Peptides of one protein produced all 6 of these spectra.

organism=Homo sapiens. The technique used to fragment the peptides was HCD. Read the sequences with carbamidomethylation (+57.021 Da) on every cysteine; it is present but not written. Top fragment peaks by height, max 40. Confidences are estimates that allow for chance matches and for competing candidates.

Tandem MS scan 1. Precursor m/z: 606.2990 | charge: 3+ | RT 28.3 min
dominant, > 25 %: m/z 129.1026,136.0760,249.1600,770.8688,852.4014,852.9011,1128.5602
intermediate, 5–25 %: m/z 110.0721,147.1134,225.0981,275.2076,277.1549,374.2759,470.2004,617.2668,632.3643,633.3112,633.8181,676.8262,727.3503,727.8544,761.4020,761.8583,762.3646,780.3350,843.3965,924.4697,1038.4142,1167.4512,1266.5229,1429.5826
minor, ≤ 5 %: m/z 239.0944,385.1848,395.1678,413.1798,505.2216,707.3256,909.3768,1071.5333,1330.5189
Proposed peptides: {"LYSTSHGFYEEEVKK": 0.99}
Ions assigned: 110.0721: imm H, 129.1026: y1-H2O, 136.0760: imm Y, 147.1134: y1, 225.0981: internal SH, 249.1600: a2, 275.2076: y2, 277.1549: b2, 374.2759: y3, 413.1798: internal STSH, 505.2216: internal HGFY, 632.3643: y5, 633.3112: y10++, 633.8181: y10++ isotope, 676.8262: y11++, 727.3503: y12++, 727.8544: y12++ isotope, 761.4020: y6, 761.8583: y13-H2O++, 762.3646: y13-NH3++, 770.8688: y13++, 843.3965: y14-H2O++, 852.4014: y14++, 852.9011: y14++ isotope, 924.4697: y7, 1071.5333: y8, 1128.5602: y9

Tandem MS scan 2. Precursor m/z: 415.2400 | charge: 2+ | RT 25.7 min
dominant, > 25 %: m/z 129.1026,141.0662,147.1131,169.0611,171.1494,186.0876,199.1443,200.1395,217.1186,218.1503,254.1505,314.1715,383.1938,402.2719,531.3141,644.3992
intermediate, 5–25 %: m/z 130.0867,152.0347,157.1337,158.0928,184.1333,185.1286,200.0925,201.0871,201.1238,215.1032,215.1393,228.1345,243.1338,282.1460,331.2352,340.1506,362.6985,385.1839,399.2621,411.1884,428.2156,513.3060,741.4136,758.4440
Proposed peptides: {"ANLEAIAK": 0.90}
Ions assigned: 129.1026: y1-H2O, 130.0867: y1-NH3, 147.1131: y1, 157.1337: internal AI-CO, 158.0928: a2, 169.0611: b2-NH3, 185.1286: internal AI, 186.0876: b2, 200.1395: y2-H2O, 201.0871: internal EA, 201.1238: y2-NH3, 215.1393: internal LE-CO, 218.1503: y2, 228.1345: internal NL, 243.1338: internal LE, 282.1460: b3-NH3, 314.1715: internal LEA, 331.2352: y3, 402.2719: y4, 411.1884: b4-NH3, 428.2156: b4, 513.3060: y5-H2O, 531.3141: y5, 644.3992: y6, 741.4136: y7-NH3, 758.4440: y7

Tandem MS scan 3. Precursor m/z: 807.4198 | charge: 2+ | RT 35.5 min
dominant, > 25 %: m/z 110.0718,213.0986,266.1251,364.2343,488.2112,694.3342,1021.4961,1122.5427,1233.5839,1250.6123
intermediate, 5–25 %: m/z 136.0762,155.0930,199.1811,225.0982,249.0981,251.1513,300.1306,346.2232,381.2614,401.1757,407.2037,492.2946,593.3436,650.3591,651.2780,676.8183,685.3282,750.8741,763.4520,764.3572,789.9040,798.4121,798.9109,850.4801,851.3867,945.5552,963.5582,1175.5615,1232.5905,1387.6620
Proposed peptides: {"LLHQTGLSLYSTSHG": 0.99}
Ions assigned: 110.0718: imm H, 136.0762: imm Y, 199.1811: a2, 213.0986: y2, 225.0982: internal SH, 251.1513: internal LH, 266.1251: internal HQ, 300.1306: y3, 346.2232: b3-H2O, 364.2343: b3, 401.1757: y4, 488.2112: y5, 492.2946: b4, 593.3436: b5, 650.3591: b6, 651.2780: y6, 685.3282: y13-H2O++, 694.3342: y13++, 750.8741: y14++, 763.4520: b7, 764.3572: y7, 798.4121: precursor-H2O++, 798.9109: precursor-NH3++, 850.4801: b8, 851.3867: y8, 945.5552: b9-H2O, 963.5582: b9, 1021.4961: y10, 1122.5427: y11, 1232.5905: y12-H2O, 1233.5839: y12-NH3, 1250.6123: y12, 1387.6620: y13

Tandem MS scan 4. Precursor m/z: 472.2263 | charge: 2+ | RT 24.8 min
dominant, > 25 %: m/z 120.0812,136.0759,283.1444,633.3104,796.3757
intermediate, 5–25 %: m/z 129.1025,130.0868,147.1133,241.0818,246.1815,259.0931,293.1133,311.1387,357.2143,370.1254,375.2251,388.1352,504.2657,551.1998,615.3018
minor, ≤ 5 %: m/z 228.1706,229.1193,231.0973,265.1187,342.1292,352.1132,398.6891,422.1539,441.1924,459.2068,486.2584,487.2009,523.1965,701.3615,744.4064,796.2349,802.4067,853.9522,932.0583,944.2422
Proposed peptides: {"FYEEEVK": 0.99}
Ions assigned: 120.0812: imm F, 129.1025: y1-H2O, 130.0868: y1-NH3, 136.0759: imm Y, 147.1133: y1, 228.1706: y2-H2O, 229.1193: internal EV, 231.0973: internal EE-CO, 241.0818: internal EE-H2O, 246.1815: y2, 259.0931: internal EE, 265.1187: internal YE-CO, 283.1444: a2, 293.1133: internal YE, 311.1387: b2, 357.2143: y3-H2O, 370.1254: internal EEE-H2O, 375.2251: y3, 388.1352: internal EEE, 398.6891: y6++, 422.1539: internal YEE, 486.2584: y4-H2O, 487.2009: internal EEEV, 504.2657: y4, 551.1998: internal YEEE, 615.3018: y5-H2O, 633.3104: y5, 796.3757: y6

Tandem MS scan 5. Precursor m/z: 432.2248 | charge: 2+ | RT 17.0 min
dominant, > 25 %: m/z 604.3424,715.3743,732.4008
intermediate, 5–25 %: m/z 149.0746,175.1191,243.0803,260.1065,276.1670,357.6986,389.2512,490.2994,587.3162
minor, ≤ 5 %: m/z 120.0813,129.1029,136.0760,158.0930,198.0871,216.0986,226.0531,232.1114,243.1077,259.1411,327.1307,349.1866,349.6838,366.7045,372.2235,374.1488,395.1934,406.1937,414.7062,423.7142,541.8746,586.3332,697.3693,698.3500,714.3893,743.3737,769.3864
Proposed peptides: {"MQNTLTR": 0.99}
Ions assigned: 158.0930: y1-NH3, 175.1191: y1, 198.0871: internal NT-H2O, 216.0986: internal NT, 232.1114: a2, 243.0803: b2-NH3, 243.1077: internal QN, 259.1411: y2-NH3, 260.1065: b2, 276.1670: y2, 357.6986: y6-H2O++, 366.7045: y6++, 372.2235: y3-NH3, 374.1488: b3, 389.2512: y3, 423.7142: precursor-NH3++, 490.2994: y4, 586.3332: y5-H2O, 587.3162: y5-NH3, 604.3424: y5, 714.3893: y6-H2O, 715.3743: y6-NH3, 732.4008: y6

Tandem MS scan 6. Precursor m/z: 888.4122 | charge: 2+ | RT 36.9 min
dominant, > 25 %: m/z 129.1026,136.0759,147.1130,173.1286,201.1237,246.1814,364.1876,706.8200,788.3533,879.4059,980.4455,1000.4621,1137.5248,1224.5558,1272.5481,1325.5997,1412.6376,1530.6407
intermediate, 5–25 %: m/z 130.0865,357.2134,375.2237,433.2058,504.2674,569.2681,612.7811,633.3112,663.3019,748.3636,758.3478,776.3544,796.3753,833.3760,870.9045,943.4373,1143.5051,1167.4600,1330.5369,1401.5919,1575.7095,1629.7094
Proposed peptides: {"SLYSTSHGFYEEEVK": 0.99}
Ions assigned: 129.1026: y1-H2O, 130.0865: y1-NH3, 136.0759: imm Y, 147.1130: y1, 173.1286: a2, 201.1237: b2, 246.1814: y2, 357.2134: y3-H2O, 364.1876: b3, 375.2237: y3, 433.2058: b4-H2O, 504.2674: y4, 569.2681: y9++, 612.7811: y10++, 633.3112: y5, 663.3019: y11++, 706.8200: y12++, 748.3636: a7, 758.3478: b7-H2O, 776.3544: b7, 788.3533: y13++, 796.3753: y6, 833.3760: b8, 879.4059: precursor-H2O++, 943.4373: y7, 980.4455: b9, 1000.4621: y8, 1137.5248: y9, 1143.5051: b10, 1224.5558: y10, 1272.5481: b11, 1325.5997: y11, 1401.5919: b12, 1412.6376: y12, 1530.6407: b13, 1575.7095: y13, 1629.7094: b14

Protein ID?
Ethylmalonyl-CoA decarboxylase (ECHDC1, Q9NTX5).

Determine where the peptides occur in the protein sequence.
LLHQTGLSLYSTSHG (23-37), SLYSTSHGFYEEEVK (30-44), LYSTSHGFYEEEVKK (31-45), FYEEEVK (38-44), MQNTLTR (136-142), ANLEAIAK (294-301).

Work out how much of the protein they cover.
Coverage: 38 of 307 residues, 12%.